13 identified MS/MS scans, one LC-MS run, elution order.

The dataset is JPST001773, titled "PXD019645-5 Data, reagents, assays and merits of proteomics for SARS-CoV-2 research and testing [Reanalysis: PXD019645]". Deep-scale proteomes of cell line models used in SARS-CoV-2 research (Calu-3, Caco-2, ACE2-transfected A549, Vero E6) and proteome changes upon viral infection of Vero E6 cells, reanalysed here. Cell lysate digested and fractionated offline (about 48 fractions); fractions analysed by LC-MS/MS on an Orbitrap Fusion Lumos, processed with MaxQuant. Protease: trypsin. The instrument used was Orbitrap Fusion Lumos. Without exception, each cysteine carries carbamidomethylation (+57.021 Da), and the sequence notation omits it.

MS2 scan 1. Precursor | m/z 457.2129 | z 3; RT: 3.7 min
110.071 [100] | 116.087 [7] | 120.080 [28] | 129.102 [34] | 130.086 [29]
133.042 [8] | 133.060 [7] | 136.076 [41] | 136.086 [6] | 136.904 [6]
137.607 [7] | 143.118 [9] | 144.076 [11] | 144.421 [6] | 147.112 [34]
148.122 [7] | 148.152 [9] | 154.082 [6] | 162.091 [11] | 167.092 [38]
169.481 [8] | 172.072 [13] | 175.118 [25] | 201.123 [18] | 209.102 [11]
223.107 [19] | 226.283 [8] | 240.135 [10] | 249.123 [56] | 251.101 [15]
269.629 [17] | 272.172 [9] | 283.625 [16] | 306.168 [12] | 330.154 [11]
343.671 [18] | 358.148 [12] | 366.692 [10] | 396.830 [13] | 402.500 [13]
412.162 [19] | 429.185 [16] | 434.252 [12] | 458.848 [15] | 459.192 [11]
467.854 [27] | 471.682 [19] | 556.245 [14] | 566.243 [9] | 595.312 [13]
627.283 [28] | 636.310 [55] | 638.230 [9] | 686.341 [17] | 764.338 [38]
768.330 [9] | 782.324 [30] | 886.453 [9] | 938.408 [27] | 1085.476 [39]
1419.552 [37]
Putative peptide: NGLFSSHADEHR, probability 99%
Modifications: none
Observed mass: 1368.617 Da
Assigned peaks:
mz,ion
110.071,immonium H
120.080,immonium F
144.076,a2
172.072,b2
175.118,y1
556.245,y4
627.283,y5
764.338,y6
938.408,y8
1085.476,y9

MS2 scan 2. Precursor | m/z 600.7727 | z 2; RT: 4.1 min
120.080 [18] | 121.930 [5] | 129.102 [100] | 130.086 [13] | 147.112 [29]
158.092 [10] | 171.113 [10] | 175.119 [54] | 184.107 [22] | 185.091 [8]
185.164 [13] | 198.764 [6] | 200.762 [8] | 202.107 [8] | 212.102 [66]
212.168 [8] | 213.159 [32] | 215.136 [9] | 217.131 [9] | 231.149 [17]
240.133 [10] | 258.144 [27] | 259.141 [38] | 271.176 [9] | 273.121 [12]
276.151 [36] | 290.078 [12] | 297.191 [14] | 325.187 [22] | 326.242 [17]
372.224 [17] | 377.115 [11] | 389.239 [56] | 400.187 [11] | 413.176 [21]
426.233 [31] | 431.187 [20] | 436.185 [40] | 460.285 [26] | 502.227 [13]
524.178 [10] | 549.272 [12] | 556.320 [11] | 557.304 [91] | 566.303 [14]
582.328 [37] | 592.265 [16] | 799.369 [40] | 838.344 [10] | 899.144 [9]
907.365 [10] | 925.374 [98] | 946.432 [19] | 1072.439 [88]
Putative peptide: KFSCEICEK, probability 99%
Modifications: only the fixed ones
Observed mass: 1199.531 Da
Assigned peaks:
mz,ion
120.080,immonium F
129.102,y1-H2O
130.086,y1-NH3
147.112,y1
258.144,y2-H2O
259.141,b2-NH3
276.151,y2
436.185,y3
524.178,internal FSCE
549.272,y4
592.265,p-NH3++
838.344,y6
907.365,b7-H2O
925.374,b7
1072.439,y8

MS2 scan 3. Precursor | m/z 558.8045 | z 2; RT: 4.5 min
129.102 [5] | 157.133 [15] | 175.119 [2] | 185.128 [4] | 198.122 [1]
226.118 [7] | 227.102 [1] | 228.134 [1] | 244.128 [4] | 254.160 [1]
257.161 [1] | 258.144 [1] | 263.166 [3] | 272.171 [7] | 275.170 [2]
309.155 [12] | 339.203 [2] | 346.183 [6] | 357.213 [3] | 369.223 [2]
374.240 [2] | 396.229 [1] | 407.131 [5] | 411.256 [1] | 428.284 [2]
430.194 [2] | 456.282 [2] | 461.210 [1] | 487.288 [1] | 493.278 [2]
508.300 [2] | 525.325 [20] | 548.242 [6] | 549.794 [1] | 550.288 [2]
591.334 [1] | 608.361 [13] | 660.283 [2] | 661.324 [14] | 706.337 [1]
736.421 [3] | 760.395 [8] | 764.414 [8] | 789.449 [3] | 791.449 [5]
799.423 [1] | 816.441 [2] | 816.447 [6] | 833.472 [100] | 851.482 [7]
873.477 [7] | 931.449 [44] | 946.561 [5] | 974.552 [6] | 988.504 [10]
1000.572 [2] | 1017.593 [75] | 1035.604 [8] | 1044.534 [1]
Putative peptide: KDLVLSDGNR, probability 99%
Modifications: none
Observed mass: 1115.594 Da
Assigned peaks:
mz,ion
175.119,y1
226.118,b2-H2O
227.102,b2-NH3
244.128,b2
339.203,b3-H2O
346.183,y3
357.213,b3
428.284,a4
456.282,b4
461.210,y4
548.242,y5
549.794,p-H2O++
550.288,p-NH3++
661.324,y6
760.395,y7
873.477,y8
988.504,y9

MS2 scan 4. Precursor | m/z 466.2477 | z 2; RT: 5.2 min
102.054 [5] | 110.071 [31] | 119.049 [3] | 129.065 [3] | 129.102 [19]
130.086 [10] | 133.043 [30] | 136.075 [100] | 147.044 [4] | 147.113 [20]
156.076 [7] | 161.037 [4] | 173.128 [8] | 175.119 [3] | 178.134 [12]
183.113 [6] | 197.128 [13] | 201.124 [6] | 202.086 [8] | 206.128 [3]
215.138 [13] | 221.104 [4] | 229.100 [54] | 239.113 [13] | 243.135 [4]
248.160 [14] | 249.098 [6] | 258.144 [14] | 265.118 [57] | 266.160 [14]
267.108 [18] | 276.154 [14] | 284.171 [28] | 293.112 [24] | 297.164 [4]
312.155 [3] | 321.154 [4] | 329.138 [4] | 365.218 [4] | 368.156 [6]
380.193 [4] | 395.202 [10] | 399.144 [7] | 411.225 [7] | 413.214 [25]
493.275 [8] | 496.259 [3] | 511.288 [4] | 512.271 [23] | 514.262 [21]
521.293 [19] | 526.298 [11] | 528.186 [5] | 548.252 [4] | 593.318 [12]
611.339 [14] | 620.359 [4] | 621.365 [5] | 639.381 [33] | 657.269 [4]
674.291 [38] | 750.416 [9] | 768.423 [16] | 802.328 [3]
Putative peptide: YELLEHK, probability 99%
Modifications: none
Observed mass: 930.481 Da
Assigned peaks:
mz,ion
102.054,immonium E
110.071,immonium H
129.102,y1-H2O
130.086,y1-NH3
136.075,immonium Y
147.113,y1
215.138,internal EL-CO
239.113,internal EH-CO
243.135,internal EL
249.098,internal EH-H2O
265.118,a2
266.160,y2-H2O
267.108,internal EH
284.171,y2
293.112,b2
380.193,internal LEH
395.202,y3-H2O
413.214,y3
493.275,internal LLEH
526.298,y4
621.365,y5-H2O
639.381,y5
750.416,y6-H2O
768.423,y6

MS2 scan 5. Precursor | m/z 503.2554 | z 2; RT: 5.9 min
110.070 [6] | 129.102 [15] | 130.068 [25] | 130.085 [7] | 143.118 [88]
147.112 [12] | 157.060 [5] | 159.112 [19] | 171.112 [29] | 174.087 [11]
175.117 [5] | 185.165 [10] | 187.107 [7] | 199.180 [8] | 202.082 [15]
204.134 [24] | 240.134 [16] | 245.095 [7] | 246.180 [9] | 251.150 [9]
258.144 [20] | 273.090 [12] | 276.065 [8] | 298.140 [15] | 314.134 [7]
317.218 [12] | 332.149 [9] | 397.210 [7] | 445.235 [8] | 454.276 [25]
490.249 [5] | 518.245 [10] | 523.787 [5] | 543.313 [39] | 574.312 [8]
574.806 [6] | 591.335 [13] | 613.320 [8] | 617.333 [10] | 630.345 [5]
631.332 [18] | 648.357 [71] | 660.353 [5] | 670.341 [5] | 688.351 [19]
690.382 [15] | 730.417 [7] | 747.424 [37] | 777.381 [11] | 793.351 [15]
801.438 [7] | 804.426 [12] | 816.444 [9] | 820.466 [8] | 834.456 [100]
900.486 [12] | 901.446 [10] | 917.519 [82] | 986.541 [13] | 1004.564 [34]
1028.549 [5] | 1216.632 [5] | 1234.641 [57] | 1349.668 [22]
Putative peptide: NSNFPAEVK, probability 90%
Modifications: none
Observed mass: 1004.496 Da
Assigned peaks:
mz,ion
129.102,y1-H2O
130.085,y1-NH3
147.112,y1
174.087,a2
202.082,b2
246.180,y2
543.313,y5
690.382,y6
804.426,y7

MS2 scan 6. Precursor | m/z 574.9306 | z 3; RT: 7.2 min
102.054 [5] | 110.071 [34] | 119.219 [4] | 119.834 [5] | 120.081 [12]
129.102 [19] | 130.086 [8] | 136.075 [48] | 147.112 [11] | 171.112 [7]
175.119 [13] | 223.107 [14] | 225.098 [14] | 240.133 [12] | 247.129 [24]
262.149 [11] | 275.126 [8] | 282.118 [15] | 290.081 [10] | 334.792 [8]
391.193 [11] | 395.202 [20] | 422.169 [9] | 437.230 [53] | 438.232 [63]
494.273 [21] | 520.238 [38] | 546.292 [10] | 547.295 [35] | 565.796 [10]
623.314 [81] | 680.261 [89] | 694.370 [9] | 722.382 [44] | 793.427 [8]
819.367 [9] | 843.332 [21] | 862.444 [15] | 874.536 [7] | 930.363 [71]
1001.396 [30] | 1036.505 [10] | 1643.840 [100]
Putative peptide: SHGLVEVASYCEESR, probability 99%
Modifications: only the fixed ones
Observed mass: 1721.770 Da
Assigned peaks:
mz,ion
102.054,immonium E
110.071,immonium H
136.075,immonium Y
171.112,internal GL
175.119,y1
225.098,b2
262.149,y2
282.118,b3
290.081,internal CE
391.193,y3
395.202,b4
422.169,y6++
494.273,b5
520.238,y4
623.314,b6
680.261,y5
722.382,b7
793.427,b8
843.332,y6
862.444,b9-H2O
930.363,y7
1001.396,y8

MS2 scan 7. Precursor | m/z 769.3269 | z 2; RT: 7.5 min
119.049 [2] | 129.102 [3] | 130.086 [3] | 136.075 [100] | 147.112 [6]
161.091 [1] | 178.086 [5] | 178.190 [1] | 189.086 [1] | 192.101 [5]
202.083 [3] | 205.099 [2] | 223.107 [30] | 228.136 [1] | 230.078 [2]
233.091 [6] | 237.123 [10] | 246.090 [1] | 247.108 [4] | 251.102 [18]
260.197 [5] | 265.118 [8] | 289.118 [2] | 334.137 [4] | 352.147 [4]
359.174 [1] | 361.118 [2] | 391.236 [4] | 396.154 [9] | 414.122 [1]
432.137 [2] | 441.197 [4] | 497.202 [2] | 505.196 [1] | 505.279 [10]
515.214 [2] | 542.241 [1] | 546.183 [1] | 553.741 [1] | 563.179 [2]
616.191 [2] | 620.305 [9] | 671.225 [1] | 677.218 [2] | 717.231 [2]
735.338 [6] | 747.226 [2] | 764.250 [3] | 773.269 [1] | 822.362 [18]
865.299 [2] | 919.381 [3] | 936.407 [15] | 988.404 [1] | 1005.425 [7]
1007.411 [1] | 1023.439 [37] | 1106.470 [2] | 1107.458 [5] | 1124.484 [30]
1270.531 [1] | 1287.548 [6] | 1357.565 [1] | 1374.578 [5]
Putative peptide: YSYTSNSDDNMLK, probability 99%
Modifications: none
Observed mass: 1536.639 Da
Assigned peaks:
mz,ion
129.102,y1-H2O
130.086,y1-NH3
136.075,immonium Y
147.112,y1
161.091,internal TS-CO
189.086,internal TS
202.083,internal SN
223.107,a2
230.078,internal DN
233.091,b2-H2O
237.123,internal YT-CO
246.090,internal NM
247.108,internal YT-H2O
251.102,b2
260.197,y2
265.118,internal YT
334.137,internal SYT-H2O
352.147,internal SYT
359.174,internal NML
361.118,internal DNM
391.236,y3
396.154,b3-H2O
432.137,internal NSDD
497.202,b4-H2O
505.279,y4
515.214,b4
553.741,y10-H2O++
620.305,y5
735.338,y6
822.362,y7
919.381,y8-NH3
936.407,y8
1005.425,y9-H2O
1023.439,y9
1106.470,y10-H2O
1107.458,y10-NH3
1124.484,y10
1270.531,y11-NH3
1287.548,y11
1357.565,y12-NH3
1374.578,y12

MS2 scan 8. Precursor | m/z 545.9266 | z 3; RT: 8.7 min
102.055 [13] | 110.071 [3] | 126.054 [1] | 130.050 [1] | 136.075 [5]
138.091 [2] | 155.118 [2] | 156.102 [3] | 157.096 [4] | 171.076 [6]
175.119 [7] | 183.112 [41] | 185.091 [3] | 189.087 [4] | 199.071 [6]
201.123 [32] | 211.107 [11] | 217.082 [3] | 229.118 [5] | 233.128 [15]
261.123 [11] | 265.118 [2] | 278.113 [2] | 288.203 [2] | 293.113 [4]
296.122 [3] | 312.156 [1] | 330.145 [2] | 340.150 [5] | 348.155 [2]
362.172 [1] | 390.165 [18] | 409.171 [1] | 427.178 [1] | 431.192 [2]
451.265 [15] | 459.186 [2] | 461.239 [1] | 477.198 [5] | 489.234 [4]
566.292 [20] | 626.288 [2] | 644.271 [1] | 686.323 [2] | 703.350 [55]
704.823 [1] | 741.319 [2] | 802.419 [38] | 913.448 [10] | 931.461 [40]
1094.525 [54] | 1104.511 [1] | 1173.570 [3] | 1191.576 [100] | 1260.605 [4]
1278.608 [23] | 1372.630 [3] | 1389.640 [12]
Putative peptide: EVESPYEVHDYIR, probability 99%
Modifications: none
Observed mass: 1634.758 Da
Assigned peaks:
mz,ion
102.055,a1
110.071,immonium H
136.075,immonium Y
157.096,internal SP-CO
175.119,y1
185.091,internal SP
189.087,internal ES-CO
199.071,internal ES-H2O
201.123,a2
211.107,b2-H2O
217.082,internal ES
229.118,b2
233.128,internal PY-CO
261.123,internal PY
265.118,internal YE-CO
288.203,y2
293.113,internal YE
330.145,internal SPY-H2O
340.150,b3-H2O
348.155,internal SPY
390.165,internal PYE
427.178,b4-H2O
451.265,y3
477.198,internal ESPY
489.234,internal PYEV
566.292,y4
626.288,internal PYEVH
686.323,y5-NH3
703.350,y5
741.319,internal PYEVHD
802.419,y6
913.448,y7-H2O
931.461,y7
1094.525,y8
1173.570,y9-H2O
1191.576,y9
1260.605,y10-H2O
1278.608,y10
1389.640,y11-H2O

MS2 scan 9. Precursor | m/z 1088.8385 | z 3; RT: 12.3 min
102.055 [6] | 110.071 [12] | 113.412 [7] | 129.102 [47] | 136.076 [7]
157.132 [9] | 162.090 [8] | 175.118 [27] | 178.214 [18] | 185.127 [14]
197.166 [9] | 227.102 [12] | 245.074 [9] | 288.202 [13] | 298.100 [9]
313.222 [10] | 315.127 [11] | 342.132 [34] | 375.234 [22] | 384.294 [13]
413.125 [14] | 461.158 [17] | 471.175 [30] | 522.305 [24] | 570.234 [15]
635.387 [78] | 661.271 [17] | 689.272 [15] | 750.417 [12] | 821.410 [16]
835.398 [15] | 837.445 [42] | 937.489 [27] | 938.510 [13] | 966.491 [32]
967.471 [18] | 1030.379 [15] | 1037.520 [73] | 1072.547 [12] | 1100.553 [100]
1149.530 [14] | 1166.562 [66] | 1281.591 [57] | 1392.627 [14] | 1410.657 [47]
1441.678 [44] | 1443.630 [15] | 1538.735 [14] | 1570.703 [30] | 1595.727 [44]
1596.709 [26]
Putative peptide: KALVLDCHYPEDEVGQEDEAESDIFSIR, probability 99%
Modifications: only the fixed ones
Observed mass: 3263.494 Da
Assigned peaks:
mz,ion
102.055,immonium E
110.071,immonium H
136.076,immonium Y
157.132,internal AL-CO
175.118,y1
185.127,internal AL
227.102,internal PE
245.074,internal ED
288.202,y2
313.222,b3
315.127,internal GQE
342.132,internal PED
375.234,y3
413.125,internal DCH
461.158,internal CHY
471.175,internal PEDE
522.305,y4
635.387,y5
750.417,y6
835.398,b14++
837.445,y7
937.489,b8
966.491,y8
1037.520,y9
1100.553,b9
1149.530,y10-NH3
1166.562,y10
1281.591,y11
1392.627,y12-H2O
1441.678,b12
1570.703,b13
1595.727,y14

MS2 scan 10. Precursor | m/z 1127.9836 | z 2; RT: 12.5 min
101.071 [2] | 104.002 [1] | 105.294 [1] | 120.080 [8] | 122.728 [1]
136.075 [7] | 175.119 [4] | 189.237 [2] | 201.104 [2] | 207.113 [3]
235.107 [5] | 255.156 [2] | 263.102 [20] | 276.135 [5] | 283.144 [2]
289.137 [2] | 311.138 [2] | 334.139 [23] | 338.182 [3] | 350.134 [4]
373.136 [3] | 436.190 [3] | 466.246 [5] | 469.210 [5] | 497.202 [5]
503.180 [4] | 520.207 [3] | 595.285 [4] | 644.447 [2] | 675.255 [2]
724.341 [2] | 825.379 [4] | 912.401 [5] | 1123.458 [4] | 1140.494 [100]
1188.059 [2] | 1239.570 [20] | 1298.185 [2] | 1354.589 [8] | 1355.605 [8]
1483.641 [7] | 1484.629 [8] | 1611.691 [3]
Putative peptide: FDAYFQEDVPMSTEEQYR, probability 99%
Modifications: none
Observed mass: 2253.953 Da
Assigned peaks:
mz,ion
101.071,immonium Q
120.080,immonium F
136.075,immonium Y
175.119,y1
235.107,a2
263.102,b2
276.135,internal FQ
283.144,internal YF-CO
311.138,internal YF
334.139,b3
338.182,y2
350.134,internal DAY
373.136,internal QED
466.246,y3
469.210,a4
497.202,b4
595.285,y4
825.379,y6
912.401,y7
1123.458,y9-NH3
1140.494,y9
1239.570,y10
1354.589,y11
1483.641,y12
1611.691,y13

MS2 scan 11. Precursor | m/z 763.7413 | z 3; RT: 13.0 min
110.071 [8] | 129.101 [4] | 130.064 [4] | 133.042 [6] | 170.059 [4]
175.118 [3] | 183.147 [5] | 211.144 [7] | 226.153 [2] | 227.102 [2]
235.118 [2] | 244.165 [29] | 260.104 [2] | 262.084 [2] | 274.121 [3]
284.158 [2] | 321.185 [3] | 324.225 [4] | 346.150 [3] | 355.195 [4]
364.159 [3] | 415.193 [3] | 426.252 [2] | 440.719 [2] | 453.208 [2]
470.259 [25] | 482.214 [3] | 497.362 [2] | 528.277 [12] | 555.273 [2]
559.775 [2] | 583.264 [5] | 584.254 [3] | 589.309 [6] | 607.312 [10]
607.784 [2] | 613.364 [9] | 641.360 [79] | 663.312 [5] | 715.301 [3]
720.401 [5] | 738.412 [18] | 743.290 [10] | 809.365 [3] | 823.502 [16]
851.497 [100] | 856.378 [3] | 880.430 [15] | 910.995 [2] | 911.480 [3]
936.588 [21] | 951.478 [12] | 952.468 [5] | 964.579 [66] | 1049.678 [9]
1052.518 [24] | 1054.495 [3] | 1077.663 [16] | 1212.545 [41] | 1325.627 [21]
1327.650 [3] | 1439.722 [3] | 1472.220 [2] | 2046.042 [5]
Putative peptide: REELIPLILCTACLHPEPK, probability 99%
Modifications: only the fixed ones
Observed mass: 2288.202 Da
Assigned peaks:
mz,ion
110.071,immonium H
129.101,y1-H2O
133.042,immonium C(cam)
183.147,internal IP-CO
211.144,internal IP
226.153,y2-H2O
227.102,internal PE
235.118,internal HP
244.165,y2
262.084,internal CT
274.121,internal LC
321.185,b5++
324.225,internal LIP
346.150,internal HPE-H2O
355.195,y3-H2O
364.159,internal HPE
415.193,b3
426.252,b7++
440.719,y7++
470.259,y4
482.214,internal ACLH
528.277,b4
589.309,y5-H2O
607.312,y5
613.364,a5
641.360,b5
720.401,y6
738.412,b6
823.502,a7
851.497,b7
880.430,y7
936.588,a8
964.579,b8
1052.518,y9
1077.663,b9
1212.545,y10
1325.627,y11
2046.042,b17

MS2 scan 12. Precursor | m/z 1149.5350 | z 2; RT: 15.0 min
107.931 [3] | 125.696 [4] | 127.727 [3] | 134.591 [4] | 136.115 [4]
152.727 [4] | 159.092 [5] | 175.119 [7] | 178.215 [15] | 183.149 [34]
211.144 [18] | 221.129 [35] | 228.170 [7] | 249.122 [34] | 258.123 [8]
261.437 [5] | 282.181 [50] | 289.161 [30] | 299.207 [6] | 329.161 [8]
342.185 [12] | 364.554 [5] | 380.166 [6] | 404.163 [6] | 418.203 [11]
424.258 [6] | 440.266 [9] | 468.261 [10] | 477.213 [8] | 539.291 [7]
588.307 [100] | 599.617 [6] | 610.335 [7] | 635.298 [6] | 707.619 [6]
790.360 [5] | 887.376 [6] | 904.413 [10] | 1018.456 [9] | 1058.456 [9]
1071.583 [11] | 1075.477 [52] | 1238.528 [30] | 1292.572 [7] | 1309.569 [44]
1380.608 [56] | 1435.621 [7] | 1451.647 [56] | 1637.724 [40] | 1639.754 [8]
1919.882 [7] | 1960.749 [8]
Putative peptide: TFMPIAWAAAYGNNSDGIENR, probability 99%
Modifications: none
Observed mass: 2297.055 Da
Assigned peaks:
mz,ion
159.092,immonium W
175.119,y1
183.149,internal PI-CO
211.144,internal PI
221.129,a2
249.122,b2
258.123,internal AW
282.181,internal PIA
289.161,y2
329.161,internal AWA
342.185,internal MPI
380.166,b3
418.203,y3
468.261,internal PIAW
477.213,b4
588.307,y5
610.335,internal PIAWAA
790.360,y7
887.376,y8-NH3
904.413,y8
1018.456,y9
1058.456,y10-NH3
1075.477,y10
1238.528,y11
1309.569,y12
1380.608,y13
1451.647,y14
1637.724,y15

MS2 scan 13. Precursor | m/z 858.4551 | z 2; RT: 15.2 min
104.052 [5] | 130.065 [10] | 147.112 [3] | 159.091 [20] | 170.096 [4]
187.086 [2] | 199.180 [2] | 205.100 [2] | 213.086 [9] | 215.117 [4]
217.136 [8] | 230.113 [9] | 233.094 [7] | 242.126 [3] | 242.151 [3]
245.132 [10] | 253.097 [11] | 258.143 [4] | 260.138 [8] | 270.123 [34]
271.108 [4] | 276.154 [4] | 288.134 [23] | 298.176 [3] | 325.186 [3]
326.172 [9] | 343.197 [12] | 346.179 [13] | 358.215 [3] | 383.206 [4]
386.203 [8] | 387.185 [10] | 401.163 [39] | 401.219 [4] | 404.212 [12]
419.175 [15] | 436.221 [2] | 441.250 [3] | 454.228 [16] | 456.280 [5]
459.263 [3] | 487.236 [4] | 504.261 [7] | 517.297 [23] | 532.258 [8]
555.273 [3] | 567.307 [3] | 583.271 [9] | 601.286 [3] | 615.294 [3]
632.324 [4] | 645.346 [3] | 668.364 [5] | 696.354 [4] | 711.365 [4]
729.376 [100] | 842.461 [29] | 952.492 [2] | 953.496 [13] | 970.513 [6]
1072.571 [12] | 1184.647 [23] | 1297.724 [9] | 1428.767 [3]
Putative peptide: WTMLITQLPDIQEK, probability 99%
Modifications: none
Observed mass: 1714.896 Da
Assigned peaks:
mz,ion
104.052,immonium M
147.112,y1
159.091,immonium W
205.100,internal TM-CO
213.086,internal PD
217.136,internal ML-CO
230.113,internal TQ
233.094,internal TM
242.151,internal QL
245.132,internal ML
258.143,y2-H2O
260.138,a2
270.123,b2-H2O
276.154,y2
288.134,b2
325.186,internal ITQ-H2O
326.172,internal LPD
343.197,internal ITQ
346.179,internal TML
358.215,internal MLI
386.203,y3-H2O
387.185,y3-NH3
401.163,b3-H2O
404.212,y3
419.175,b3
454.228,internal QLPD
456.280,internal LITQ
459.263,internal TMLI
504.261,a4
517.297,y4
532.258,b4
583.271,internal PDIQE
615.294,y5-NH3
632.324,y5
645.346,b5
711.365,y6-H2O
729.376,y6
842.461,y7
953.496,y8-NH3
970.513,y8
1184.647,y10
1297.724,y11
1428.767,y12